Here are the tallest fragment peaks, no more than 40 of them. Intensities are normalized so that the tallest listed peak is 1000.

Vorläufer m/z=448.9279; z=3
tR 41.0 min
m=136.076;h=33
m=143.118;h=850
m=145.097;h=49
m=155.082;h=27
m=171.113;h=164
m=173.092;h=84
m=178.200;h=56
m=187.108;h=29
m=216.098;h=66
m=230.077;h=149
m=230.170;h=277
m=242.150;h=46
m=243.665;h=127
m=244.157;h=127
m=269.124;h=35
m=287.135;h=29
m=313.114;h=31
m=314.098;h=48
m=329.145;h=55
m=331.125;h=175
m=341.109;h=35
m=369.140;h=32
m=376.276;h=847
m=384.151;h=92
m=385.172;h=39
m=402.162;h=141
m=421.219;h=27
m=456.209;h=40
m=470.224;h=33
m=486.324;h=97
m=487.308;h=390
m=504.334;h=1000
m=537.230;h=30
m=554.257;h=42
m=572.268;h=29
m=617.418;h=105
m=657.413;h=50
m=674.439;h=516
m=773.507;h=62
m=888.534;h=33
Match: GIATNDVGIQK[TMT6plex]
Confidence: very high, 99%
Mass error: +0.5 ppm | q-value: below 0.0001 | From protein: Electron transfer flavoprotein-ubiquinone oxidoreductase, mitochondrial (Etfdh, Q921G7) | Position in protein: 212-222 | Taxon: Mus musculus | Precursor neutral mass: 1343.762 Da | Stretches of unproven order: G1-I2, T4-N5
Peak identities: 504.33 = y2 | 143.12 = a2 | 376.28 = y1 | 674.44 = y4 | 487.31 = y2-NH3 | 230.17 = cleaved tag | 331.13 = int. TND | 171.11 = b2 | 230.08 = int. ND | 402.16 = int. ATND | 244.16 = y2-NH3++ | 617.42 = y3 | 486.32 = y2-H2O | 173.09 = int. AT | 216.10 = int. TN | 773.51 = y5 | 329.15 = int. NDV | 657.41 = y4-NH3 | 145.10 = int. AT-CO | 242.15 = b3 | 554.26 = b6-H2O | 269.12 = int. ATN-H2O | 888.53 = y6 | 313.11 = int. TND-H2O | 572.27 = b6 | 287.14 = int. ATN | 155.08 = int. AT-H2O

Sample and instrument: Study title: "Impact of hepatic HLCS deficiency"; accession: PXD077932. Derived from Mus musculus. Recorded for this sample: run type: fraction series; material: liver; genotype: Hlcs floxed; time: 24 h fasted; tmt mix: eGFP-injected control and iCre-injected Hlcs liver knockout; fraction: 21. The proteins had been digested by trypsin. Instrument: Orbitrap Fusion Lumos (fragmentation by HCD).